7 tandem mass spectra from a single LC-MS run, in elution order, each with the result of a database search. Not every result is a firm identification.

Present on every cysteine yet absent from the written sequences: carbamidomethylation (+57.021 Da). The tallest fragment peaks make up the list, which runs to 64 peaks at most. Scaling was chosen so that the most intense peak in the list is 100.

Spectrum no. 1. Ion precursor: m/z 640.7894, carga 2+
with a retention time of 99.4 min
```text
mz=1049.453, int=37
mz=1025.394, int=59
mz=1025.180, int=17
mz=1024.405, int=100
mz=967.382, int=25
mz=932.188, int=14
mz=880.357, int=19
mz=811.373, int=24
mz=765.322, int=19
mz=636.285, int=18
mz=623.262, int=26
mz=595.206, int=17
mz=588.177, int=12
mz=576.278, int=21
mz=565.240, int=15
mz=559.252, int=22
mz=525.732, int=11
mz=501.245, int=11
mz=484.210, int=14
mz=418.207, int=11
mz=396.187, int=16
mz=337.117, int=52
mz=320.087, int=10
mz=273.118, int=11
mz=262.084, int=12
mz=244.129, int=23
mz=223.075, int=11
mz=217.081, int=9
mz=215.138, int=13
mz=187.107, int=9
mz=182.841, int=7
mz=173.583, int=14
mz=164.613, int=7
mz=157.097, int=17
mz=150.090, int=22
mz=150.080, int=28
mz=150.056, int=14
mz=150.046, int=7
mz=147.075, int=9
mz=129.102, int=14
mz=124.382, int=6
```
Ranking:
#1 VGVGSDETSEDGK at M+1, 99%
Formula: C50H82N14O25
Fragment ions: a2 129.102 | b2 157.097 | y2-NH3 187.107 | int(VGS) 244.129 | y6 636.285 | y7 765.322 | y8 880.357 | y9 967.382 | y10 1024.405

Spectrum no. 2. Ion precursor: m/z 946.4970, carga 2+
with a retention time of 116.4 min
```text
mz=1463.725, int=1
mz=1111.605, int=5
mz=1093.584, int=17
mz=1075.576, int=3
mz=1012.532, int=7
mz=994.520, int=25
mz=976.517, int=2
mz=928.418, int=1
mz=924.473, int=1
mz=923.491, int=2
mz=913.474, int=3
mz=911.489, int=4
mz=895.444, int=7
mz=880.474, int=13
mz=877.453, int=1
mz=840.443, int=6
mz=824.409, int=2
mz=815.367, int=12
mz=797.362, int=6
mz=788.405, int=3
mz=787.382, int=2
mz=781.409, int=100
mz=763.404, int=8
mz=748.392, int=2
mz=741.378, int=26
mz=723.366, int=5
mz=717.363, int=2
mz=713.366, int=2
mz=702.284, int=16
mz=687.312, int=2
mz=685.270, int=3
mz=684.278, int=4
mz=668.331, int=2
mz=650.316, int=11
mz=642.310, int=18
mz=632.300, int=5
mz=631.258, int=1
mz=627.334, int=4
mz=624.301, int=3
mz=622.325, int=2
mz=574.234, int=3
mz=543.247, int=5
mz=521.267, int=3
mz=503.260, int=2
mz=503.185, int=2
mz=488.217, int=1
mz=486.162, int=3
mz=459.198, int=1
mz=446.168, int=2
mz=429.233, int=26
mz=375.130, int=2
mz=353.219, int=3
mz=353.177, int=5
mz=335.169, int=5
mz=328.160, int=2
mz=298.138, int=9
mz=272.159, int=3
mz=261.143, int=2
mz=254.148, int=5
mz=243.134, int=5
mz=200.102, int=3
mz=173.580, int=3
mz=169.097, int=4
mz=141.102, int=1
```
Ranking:
#1 VATVPAGSTEVVPGPTPAEL, 90%
Formula: C84H138N20O29
Cleavage: one end was not made by the enzyme
Fragment ions: int(PA-CO) 141.102 | int(PA) 169.097 | y2-H2O 243.134 | b3-H2O 254.148 | y2 261.143 | b3 272.159 | int(PAE) 298.138 | b4-H2O 353.219 | y4 429.233 | int(PGPTPA) 521.267 | y6 627.334 | y8-H2O 763.404 | y8 781.409 | y9 880.474 | b10-H2O 895.444 | b10 913.474 | b11-H2O 994.520 | b11 1012.532 | b12-H2O 1093.584 | b12 1111.605

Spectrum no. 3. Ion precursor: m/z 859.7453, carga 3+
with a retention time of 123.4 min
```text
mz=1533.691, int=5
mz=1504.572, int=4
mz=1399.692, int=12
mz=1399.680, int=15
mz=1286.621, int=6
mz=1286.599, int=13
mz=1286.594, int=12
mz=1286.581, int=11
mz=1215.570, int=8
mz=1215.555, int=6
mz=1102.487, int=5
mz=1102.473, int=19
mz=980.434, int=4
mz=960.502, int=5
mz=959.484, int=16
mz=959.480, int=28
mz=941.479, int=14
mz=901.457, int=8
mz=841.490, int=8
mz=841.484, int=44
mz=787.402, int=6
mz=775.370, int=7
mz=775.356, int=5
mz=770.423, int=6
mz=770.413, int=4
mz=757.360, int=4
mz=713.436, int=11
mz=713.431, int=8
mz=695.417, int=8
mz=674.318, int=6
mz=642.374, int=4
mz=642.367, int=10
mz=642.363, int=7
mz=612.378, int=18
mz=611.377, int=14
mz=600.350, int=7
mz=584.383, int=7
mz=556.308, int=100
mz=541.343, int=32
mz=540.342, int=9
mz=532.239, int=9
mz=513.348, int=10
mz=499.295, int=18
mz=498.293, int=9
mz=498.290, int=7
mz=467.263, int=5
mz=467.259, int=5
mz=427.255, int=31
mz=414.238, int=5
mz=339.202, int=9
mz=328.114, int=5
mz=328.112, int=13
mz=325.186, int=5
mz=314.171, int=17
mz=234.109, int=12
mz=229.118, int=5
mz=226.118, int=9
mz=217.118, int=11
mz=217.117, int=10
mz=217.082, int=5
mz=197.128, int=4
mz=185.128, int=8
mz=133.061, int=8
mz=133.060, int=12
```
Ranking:
#1 LAPVYGDAATPDDLVVEGGVDTTSTN, 90%
Formula: C110H173N27O44
Cleavage: one end was not made by the enzyme
Fragment ions: y1 133.061 | b2 185.128 | y2-NH3 217.082 | y2 234.109 | b8 787.402 | b10-H2O 941.479 | b10 959.484 | b13 1286.594 | b14 1399.680

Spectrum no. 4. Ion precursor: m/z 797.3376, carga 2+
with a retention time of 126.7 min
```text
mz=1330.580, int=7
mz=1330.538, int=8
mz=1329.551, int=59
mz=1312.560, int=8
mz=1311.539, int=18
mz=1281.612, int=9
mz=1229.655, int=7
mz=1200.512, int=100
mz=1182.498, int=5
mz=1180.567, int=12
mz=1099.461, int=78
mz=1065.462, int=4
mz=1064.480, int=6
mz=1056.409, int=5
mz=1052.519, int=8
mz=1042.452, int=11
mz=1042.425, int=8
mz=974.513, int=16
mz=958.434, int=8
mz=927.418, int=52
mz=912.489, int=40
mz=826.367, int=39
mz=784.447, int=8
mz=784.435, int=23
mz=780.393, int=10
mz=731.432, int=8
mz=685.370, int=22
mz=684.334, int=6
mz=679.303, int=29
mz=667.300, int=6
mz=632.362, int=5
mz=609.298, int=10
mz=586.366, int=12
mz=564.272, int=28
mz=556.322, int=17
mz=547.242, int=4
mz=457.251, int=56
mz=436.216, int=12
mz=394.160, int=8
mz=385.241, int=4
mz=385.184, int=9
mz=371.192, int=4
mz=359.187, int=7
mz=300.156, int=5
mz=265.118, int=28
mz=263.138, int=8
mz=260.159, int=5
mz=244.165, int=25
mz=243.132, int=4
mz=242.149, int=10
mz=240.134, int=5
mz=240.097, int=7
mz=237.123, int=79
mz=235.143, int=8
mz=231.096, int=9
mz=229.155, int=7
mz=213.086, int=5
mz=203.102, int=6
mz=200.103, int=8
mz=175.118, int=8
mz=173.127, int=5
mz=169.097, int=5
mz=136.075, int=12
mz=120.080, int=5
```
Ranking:
#1 TYETGDTFDQSSSR, 99%
Formula: C65H96N18O29
Cleavage: one end was not made by the enzyme
Fragment ions: imm F 120.080 | imm Y 136.075 | y1 175.118 | int(ET-CO) 203.102 | int(ET-H2O) 213.086 | int(ET) 231.096 | a2 237.123 | b2 265.118 | b3 394.160 | y4 436.216 | y5-NH3 547.242 | y5 564.272 | y6 679.303 | y7 826.367 | y8 927.418 | y10 1099.461 | y11-H2O 1182.498 | y11 1200.512 | y12-H2O 1311.539 | y12 1329.551

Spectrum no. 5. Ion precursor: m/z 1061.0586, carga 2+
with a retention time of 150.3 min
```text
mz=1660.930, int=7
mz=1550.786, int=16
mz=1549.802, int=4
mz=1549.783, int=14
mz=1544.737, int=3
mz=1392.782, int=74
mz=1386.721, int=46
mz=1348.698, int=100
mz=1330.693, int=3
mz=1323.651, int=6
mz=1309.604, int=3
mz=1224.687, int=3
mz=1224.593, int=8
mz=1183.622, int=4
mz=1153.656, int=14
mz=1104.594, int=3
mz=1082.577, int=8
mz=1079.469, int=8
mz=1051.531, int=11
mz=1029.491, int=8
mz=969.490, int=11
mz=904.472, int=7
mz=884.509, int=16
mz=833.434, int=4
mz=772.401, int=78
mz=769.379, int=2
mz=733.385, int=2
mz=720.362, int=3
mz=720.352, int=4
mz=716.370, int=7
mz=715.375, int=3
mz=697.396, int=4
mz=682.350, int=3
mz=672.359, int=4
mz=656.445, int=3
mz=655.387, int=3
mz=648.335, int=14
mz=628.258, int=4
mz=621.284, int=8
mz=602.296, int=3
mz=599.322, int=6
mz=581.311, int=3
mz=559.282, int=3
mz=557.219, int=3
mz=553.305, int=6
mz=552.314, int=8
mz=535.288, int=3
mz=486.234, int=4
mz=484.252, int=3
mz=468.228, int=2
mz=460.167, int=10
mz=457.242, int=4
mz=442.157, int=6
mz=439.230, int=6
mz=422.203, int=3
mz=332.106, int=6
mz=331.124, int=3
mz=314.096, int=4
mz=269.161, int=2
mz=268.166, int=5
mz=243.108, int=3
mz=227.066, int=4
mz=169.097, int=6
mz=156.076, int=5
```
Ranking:
#1 GANLTIYPGQTVAIVGESGSGK at M+2, 90%
Formula: C92H151N25O32
Fragment ions: b3 243.108 | int(GESG) 331.124 | b5-H2O 439.230 | b5 457.242 | b6-H2O 552.314 | y7 621.284 | b7-H2O 715.375 | y8 720.352 | b7 733.385 | y9 833.434 | y10 904.472 | parent-NH3++ 1051.531 | y12 1104.594 | y15 1386.721 | y16 1549.783 | y16 isotope 1550.786

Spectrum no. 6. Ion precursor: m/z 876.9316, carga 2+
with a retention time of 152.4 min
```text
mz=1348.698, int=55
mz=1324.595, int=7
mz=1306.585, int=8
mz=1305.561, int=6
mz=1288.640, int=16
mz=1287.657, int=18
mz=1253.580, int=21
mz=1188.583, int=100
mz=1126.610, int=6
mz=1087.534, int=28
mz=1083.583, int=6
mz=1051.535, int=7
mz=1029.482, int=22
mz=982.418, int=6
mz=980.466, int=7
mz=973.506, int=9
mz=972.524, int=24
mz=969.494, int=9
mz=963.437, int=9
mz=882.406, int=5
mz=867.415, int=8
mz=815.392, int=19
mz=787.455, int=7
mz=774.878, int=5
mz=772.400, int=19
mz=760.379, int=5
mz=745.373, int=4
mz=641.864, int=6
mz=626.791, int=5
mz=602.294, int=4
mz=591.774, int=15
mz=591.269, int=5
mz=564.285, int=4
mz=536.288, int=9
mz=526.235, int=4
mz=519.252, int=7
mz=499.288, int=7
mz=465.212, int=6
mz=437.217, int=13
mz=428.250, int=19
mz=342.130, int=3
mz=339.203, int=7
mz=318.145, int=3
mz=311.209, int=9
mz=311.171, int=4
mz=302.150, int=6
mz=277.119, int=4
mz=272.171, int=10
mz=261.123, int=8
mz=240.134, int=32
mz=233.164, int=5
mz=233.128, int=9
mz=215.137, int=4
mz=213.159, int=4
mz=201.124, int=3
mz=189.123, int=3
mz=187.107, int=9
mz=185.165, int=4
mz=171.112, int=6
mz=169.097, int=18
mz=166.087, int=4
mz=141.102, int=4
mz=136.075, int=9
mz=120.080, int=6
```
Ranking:
#1 FGPYVTDGETNVTVPR at M+1, 80%
Fragment ions: imm F 120.080 | imm Y 136.075 | y2 272.171 | b3 302.150 | int(GPY) 318.145 | a4 437.217 | b4 465.212 | a5 536.288 | b5 564.285 | parent-H2O++ 867.415 | y9 972.524 | y10 1087.534 | y11 1188.583 | y12 1287.657

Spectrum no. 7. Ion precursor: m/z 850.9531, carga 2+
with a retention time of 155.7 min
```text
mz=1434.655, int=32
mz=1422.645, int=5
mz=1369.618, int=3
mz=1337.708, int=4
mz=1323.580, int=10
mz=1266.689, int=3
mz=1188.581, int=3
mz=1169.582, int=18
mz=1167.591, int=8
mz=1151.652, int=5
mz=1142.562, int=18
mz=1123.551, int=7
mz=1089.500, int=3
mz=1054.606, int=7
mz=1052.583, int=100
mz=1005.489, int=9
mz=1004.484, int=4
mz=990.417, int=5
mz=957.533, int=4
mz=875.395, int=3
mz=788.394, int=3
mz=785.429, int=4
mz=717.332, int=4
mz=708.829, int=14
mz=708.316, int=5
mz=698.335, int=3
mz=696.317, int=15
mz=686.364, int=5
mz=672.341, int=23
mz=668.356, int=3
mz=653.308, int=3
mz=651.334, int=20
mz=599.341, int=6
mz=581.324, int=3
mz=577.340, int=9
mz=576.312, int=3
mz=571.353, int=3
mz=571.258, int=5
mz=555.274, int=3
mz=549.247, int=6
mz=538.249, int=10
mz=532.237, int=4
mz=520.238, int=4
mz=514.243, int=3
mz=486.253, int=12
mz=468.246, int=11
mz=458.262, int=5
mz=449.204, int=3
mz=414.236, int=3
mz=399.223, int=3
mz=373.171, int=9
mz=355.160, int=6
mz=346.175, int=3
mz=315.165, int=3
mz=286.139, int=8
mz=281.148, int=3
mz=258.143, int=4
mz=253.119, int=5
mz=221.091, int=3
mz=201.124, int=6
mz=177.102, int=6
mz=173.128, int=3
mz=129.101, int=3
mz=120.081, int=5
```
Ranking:
#1 YTVADVPGLIPGASQGR, 90%
Formula: C75H121N21O24
Fragment ions: int(VAD) 286.139 | b3-H2O 346.175 | b5-H2O 532.237 | y7 672.341 | y8 785.429 | y11 1052.583 | y12 1151.652 | y13 1266.689 | y14 1337.708

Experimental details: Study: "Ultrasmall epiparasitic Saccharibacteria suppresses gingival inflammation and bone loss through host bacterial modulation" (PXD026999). Derived from Schaalia odontolytica. The study asks how association with the ultrasmall epibiont Saccharibacteria (TM7) changes its host bacterium Schaalia odontolytica XH001 and its ability to induce periodontal inflammation. Cell wall proteomes of XH001 cultures with and without the TM7 epibiont (5 biological replicates each) were compared by nanoLC-MS/MS. Sample details: material: cell wall; medium: brain heart infusion (BHI) broth; time: 24 h growth; extract: mutanolysin-released cell wall proteins. The proteins underwent trypsin digestion. These spectra were measured on Orbitrap Fusion.